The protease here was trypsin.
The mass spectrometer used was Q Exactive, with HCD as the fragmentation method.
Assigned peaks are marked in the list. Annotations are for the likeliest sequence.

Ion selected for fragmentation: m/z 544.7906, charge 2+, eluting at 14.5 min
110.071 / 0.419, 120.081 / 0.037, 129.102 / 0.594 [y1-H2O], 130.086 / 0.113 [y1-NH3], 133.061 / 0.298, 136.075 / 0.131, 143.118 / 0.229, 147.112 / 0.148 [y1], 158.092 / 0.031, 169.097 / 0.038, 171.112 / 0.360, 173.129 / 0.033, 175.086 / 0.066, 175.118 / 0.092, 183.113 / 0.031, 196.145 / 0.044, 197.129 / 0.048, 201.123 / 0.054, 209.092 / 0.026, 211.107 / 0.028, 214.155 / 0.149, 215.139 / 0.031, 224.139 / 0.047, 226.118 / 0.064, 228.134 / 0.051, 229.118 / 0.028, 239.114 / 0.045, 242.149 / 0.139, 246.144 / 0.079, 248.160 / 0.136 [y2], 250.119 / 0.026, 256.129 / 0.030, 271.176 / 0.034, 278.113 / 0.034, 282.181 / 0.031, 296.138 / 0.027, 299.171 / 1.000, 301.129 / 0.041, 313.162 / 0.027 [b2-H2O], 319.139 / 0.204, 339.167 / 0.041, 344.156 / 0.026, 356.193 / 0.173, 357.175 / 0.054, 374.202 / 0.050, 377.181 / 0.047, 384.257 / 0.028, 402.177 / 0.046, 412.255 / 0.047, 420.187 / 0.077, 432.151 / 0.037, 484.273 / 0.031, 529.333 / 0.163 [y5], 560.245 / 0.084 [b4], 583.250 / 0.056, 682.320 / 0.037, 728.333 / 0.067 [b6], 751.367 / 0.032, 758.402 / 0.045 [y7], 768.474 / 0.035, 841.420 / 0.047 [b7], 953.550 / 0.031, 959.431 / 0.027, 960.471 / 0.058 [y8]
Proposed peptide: KW[+15.9949]NDPAITK
How sure: 0.40
Alternatives: none in contention
Observed mass: 1087.567 Da